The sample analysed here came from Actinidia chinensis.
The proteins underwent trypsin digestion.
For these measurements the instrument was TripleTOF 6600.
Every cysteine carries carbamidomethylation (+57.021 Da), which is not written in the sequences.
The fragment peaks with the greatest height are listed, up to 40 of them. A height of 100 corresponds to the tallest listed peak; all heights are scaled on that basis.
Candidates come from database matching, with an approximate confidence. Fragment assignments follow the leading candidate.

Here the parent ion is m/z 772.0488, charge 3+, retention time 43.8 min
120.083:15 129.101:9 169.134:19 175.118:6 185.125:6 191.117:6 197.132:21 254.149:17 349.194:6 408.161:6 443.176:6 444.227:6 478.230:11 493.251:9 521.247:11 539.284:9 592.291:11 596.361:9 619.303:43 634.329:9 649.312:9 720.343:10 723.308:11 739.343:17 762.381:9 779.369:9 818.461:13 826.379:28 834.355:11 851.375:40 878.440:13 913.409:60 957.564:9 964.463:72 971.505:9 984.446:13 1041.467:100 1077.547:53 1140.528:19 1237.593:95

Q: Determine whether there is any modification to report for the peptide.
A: None to report.

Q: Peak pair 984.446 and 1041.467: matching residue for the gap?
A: The peaks are 57.021 apart, matching glycine (G) with residue mass 57.021.

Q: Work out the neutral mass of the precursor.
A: 2313.125 Da; that is (m/z − 1.00728) times 3.

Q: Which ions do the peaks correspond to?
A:
349.194: y3 +AMK
478.230: y4 +E
739.343: y6 +FN
826.379: y7 +S
913.409: y8 +S
984.446: y9 +A
1041.467: y10 +G
521.247: y10^2
1140.528: y11 +V
1237.593: y12 +P
619.303: y12^2
185.125: b2 +LA
444.227: b4 +MQ
720.343: b6 +EF
851.375: b7 +M
964.463: b8 +I
1077.547: b9 +L
129.101: y1-18
834.355: b7-17
254.149: PVG internal
408.161: EFM internal
120.083: imm(F)

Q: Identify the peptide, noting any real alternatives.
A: LAMQEFMILPVGASSFNEAMK
Estimated confidence: 99%

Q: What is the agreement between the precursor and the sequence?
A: Calc. m/z 772.0475, error +1.7 ppm.

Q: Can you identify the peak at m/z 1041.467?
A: m/z 1041.467: y10, the last 10 residues (GASSFNEAMK), charge 1+.